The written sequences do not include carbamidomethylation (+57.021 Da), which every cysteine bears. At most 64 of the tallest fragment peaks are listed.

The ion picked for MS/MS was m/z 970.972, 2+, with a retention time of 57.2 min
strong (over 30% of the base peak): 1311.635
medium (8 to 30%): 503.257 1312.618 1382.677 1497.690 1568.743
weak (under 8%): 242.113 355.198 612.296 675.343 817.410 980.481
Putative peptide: ATSLADAPYAYAATAPSGSR
Probability correct: 0.90
Next best: -
PTMs: none
Molecular formula: C84H129N23O30
Calculated mass: 1939.9276 Da
Cleavages seen: 8 of 19
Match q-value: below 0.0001
Order not shown by the fragments: A1-L4, P8-A10, T14-A15, P16-R20
Ions assigned: 1311.635 y13 | 1382.677 y14 | 503.257 y5 | 1497.690 y15 | 1568.743 y16 | 980.481 y10 | 675.343 y7 | 242.113 b3-18 | 817.410 y9 | 612.296 b7-18 | 355.198 b4-18

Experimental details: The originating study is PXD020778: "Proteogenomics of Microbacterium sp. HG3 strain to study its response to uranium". Organism(s): Microbacterium sp. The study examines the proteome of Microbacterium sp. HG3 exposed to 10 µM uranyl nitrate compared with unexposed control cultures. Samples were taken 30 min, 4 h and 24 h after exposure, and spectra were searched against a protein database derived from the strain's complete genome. Experimental condition: strain: HG3. Protease used: trypsin. Acquired on Q Exactive HF.